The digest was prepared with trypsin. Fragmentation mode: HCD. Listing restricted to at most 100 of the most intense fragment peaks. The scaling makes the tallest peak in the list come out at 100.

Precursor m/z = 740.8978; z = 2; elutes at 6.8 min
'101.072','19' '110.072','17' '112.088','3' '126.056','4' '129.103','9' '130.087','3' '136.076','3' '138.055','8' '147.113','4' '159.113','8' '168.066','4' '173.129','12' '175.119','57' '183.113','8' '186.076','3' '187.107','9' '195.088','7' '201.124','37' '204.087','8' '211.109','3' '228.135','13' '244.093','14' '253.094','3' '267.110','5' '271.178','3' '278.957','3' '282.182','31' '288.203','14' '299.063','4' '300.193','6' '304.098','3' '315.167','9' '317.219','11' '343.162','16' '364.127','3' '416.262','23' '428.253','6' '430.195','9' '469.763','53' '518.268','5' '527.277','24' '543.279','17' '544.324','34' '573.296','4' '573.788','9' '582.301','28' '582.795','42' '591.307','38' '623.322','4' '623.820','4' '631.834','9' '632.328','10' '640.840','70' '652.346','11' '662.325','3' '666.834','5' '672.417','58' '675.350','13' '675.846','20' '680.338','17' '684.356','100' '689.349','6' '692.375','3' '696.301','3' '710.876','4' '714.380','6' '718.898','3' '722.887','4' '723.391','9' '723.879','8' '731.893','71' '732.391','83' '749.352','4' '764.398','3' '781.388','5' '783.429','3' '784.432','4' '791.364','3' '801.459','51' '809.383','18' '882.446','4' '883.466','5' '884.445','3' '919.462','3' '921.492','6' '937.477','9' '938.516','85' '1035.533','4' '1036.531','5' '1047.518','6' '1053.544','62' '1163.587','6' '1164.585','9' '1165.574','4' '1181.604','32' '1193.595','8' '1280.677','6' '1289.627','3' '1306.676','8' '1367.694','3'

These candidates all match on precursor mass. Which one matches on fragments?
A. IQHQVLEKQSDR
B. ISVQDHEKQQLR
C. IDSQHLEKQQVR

B. How many b and y ions does each candidate match? 4 for A, 25 for B and 4 for C.

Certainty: 0.99
Fragment ions: Imm-Q = 101.072 | Imm-H = 110.072 | Imm-R-NH3 = 112.088 | internal SV-CO = 159.113 | a(2)+ = 173.129 | y(1)+ = 175.119 | b(2)-H2O+ = 183.113 | internal SV = 187.107 | b(2)+ = 201.124 | internal VQ = 228.135 | internal QD = 244.093 | internal DH = 253.094 | internal HE = 267.110 | y(2)-NH3+ = 271.178 | b(3)-H2O+ = 282.182 | y(2)+ = 288.203 | b(3)+ = 300.193 | internal SVQ = 315.167 | internal VQD = 343.162 | y(3)+ = 416.262 | b(4)+ = 428.253 | internal SVQD = 430.195 | y(7)++ = 469.763 | y(8)-H2O++ = 518.268 | y(8)++ = 527.277 | b(5)+ = 543.279 | y(4)+ = 544.324 | y(9)-H2O++ = 582.301 | y(9)-NH3++ = 582.795 | y(9)++ = 591.307 | y(10)-H2O++ = 631.834 | y(10)-NH3++ = 632.328 | y(10)++ = 640.840 | a(6)+ = 652.346 | b(6)-H2O+ = 662.325 | y(5)+ = 672.417 | y(11)-H2O++ = 675.350 | y(11)-NH3++ = 675.846 | b(6)+ = 680.338 | y(11)++ = 684.356 | p-H2O++ = 731.893 | p-NH3++ = 732.391 | a(7)+ = 781.388 | y(6)-NH3+ = 784.432 | b(7)-H2O+ = 791.364 | y(6)+ = 801.459 | b(7)+ = 809.383 | b(8)-H2O+ = 919.462 | y(7)-NH3+ = 921.492 | b(8)+ = 937.477 | y(7)+ = 938.516 | y(8)-H2O+ = 1035.533 | y(8)-H2O+ M+1 = 1036.531 | b(9)-H2O+ = 1047.518 | y(8)+ = 1053.544 | y(9)-H2O+ = 1163.587 | y(9)-NH3+ = 1164.585 | y(9)+ = 1181.604 | b(10)+ = 1193.595 | y(10)+ = 1280.677 | b(11)+ = 1306.676 | y(11)+ = 1367.694